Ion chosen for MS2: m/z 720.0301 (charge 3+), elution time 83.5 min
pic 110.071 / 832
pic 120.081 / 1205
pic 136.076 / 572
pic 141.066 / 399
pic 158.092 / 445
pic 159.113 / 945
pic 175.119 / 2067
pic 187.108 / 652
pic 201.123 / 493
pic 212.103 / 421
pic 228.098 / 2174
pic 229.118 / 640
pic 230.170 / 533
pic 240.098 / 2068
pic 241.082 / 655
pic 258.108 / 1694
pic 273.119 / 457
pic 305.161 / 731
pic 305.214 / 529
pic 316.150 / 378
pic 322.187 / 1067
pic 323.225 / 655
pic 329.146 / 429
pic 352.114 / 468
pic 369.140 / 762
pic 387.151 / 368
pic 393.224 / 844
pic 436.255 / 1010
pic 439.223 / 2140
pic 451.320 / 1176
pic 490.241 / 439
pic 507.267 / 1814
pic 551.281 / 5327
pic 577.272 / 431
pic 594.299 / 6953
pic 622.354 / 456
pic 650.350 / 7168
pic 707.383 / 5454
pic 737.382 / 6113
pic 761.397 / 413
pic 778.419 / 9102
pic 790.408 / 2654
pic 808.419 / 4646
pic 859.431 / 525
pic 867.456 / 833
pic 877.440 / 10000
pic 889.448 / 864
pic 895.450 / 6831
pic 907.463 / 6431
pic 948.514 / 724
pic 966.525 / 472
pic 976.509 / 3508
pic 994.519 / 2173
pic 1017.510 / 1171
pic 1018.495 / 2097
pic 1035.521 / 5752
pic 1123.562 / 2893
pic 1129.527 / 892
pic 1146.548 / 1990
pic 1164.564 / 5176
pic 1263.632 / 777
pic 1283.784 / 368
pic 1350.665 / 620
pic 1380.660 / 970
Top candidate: [+304.2071]-MDVSASVEQEALSNAFR, 0.99
Modifications: a TMTpro tag on the N-terminus | Elemental formula: C85[13C]7H149N23[15N]2O32S | Precursor error: -0.6 ppm | Explained intensity: 91% | Cleavages seen: 16 of 16 | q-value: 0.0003 | Neutral mass: 2157.068 Da | Stretches of unproven order: none
Peaks accounted for: 175.119 [y1], 322.187 [y2], 393.224 [y3], 507.267 [y4], 594.299 [y5], 707.383 [y6], 778.419 [y7], 907.463 [y8], 1035.521 [y9], 1164.564 [y10], 1263.632 [y11], 1350.665 [y12], 436.255 [b1], 551.281 [b2], 650.350 [b3], 737.382 [b4], 808.419 [b5], 895.450 [b6], 994.519 [b7], 1123.562 [b8], 1380.660 [b10], 158.092 [y1-NH3], 305.161 [y2-NH3], 490.241 [y4-NH3], 577.272 [y5-NH3], 761.397 [y7-NH3], 889.448 [y8-H2O], 1017.510 [y9-H2O], 1018.495 [y9-NH3], 1146.548 [y10-H2O], 790.408 [b5-H2O], 877.440 [b6-H2O], 976.509 [b7-H2O], 622.354 [a3], 867.456 [a6], 966.525 [a7], 159.113 [internal VS-CO], 187.108 [internal VS], 201.123 [internal LS], 229.118 [internal VE], 240.098 [internal EQ-H2O], 258.108 [internal EQ], 273.119 [internal SNA], 316.150 [internal SVE], 329.146 [internal QEA], 369.140 [internal EQE-H2O], 387.151 [internal EQE], 120.081 [immonium F], 305.214 [intact tag]

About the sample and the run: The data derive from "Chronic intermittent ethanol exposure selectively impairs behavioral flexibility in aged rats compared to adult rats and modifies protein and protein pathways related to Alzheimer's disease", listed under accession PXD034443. Organism(s): Rattus norvegicus. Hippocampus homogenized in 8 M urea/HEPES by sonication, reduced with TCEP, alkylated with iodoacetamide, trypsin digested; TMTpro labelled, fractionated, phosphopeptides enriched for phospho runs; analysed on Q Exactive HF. Experimental condition: material: hippocampus; time: young adult (8 weeks old at start); tmt mix: ethanol gavage and water gavage rats; fraction: 19. Protease used: trypsin. The measurements were made on Q Exactive HF.